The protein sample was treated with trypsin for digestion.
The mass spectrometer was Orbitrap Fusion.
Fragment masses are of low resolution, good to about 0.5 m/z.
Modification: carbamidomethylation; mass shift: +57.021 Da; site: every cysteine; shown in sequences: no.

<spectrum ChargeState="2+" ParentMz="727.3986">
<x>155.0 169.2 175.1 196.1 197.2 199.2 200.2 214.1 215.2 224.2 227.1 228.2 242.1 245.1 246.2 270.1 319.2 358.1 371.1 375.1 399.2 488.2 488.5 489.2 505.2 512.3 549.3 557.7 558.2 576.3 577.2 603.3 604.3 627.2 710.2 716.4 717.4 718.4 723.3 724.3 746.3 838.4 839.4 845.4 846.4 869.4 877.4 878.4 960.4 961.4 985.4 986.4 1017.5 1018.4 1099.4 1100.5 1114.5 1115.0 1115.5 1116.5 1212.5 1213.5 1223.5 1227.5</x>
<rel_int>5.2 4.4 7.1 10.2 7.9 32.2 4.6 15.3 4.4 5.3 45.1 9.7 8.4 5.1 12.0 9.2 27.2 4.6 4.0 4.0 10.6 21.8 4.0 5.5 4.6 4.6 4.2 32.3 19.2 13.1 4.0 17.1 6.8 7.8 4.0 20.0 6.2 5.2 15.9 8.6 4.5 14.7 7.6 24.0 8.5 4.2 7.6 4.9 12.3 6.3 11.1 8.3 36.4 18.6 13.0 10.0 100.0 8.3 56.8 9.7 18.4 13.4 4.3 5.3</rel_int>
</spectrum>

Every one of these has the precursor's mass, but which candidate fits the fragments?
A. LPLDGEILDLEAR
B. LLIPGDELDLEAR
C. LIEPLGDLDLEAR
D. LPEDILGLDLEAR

B
A count of matched b and y ions gives 6 for A, 13 for B, 8 for C and 8 for D.

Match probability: 0.99
Assigned peaks: y1 at 175.1, a2 at 199.2, b2 at 227.1, y2 at 246.2, y3-NH3 at 358.1, y3 at 375.1, y4 at 488.2, y10²⁺ at 557.7, y5 at 603.3, y5 iso1 at 604.3, y6 at 716.4, y6 iso1 at 717.4, y7 at 845.4, y7 iso1 at 846.4, y8 at 960.4, y8 iso1 at 961.4, y9 at 1017.5, y9 iso1 at 1018.4, y10 at 1114.5, y11 at 1227.5